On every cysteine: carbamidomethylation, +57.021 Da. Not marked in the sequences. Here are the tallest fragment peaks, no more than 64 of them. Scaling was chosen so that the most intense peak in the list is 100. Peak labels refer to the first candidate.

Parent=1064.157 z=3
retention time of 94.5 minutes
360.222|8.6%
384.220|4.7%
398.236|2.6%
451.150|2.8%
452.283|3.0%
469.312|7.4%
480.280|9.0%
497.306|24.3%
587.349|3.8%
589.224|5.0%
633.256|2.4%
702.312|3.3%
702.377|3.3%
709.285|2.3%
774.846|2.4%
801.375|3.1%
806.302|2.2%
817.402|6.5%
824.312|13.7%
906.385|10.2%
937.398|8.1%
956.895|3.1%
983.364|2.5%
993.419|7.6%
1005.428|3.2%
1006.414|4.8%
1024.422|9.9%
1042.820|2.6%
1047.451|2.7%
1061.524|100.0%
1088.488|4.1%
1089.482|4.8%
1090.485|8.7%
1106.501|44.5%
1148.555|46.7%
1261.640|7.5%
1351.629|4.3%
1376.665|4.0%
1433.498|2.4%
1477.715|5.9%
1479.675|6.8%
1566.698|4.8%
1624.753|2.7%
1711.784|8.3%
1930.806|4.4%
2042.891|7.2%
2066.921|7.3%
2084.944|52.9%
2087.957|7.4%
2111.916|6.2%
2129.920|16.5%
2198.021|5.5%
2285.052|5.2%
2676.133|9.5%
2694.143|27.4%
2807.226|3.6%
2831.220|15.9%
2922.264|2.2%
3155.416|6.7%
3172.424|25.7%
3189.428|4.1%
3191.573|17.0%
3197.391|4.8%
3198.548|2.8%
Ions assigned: precursor-CH4SO^3 1042.82, y(10) 1148.56, y(12)-H2O 1376.67, b(15) 1566.70, y(14) 1624.75, b(19) 2042.89
Suggested sequence: MSLSSPVFVPSGDDM(+15.99)TEVM(+15.99)ISSTPMEDIR [0.25] / LMCSLQWRLMCSLQCRLMCSLQCR [0.20] / M(+15.99)SLSSPVFVPSGDDMTEVM(+15.99)ISSTPMEDIR [0.15]

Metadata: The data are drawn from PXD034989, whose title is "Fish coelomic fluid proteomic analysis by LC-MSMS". Proteins were cut into peptides with trypsin. MS/MS acquired on timsTOF Pro.